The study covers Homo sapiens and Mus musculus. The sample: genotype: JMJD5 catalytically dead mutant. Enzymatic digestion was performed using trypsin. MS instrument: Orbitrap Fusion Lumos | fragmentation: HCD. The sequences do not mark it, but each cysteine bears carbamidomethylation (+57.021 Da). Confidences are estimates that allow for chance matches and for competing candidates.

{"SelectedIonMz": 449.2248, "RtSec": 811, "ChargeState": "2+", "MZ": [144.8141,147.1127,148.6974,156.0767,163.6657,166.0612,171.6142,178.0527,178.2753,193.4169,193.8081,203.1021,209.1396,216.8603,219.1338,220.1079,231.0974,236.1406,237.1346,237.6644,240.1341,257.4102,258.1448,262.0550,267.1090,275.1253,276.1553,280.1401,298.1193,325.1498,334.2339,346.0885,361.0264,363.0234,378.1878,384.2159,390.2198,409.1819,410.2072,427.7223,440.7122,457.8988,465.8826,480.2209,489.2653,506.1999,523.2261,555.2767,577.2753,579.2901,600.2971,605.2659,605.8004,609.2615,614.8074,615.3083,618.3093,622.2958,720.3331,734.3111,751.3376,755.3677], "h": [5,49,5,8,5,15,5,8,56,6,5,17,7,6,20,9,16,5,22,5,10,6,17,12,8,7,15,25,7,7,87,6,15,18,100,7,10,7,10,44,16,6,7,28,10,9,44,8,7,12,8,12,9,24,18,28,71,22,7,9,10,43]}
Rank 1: [Carbamyl]-VHENVEK
Chance of being right: 0.90
Alternatives: none
Precursor mass error: -0.2 ppm
Matched intensity: 46%
Bond coverage: 6 of 6
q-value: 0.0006
Explained peaks:
mz,ion
147.1127,y1
258.1448,y2-H2O
267.1090,int HE
276.1553,y2
280.1401,b2
378.1878,y6++
409.1819,b3
440.7122,precursor-NH3++
480.2209,int HENV
489.2653,y4
506.1999,b4-NH3
523.2261,b4
600.2971,y5-H2O
605.2659,b5-NH3
618.3093,y5
622.2958,b5
734.3111,b6-NH3
751.3376,b6
755.3677,y6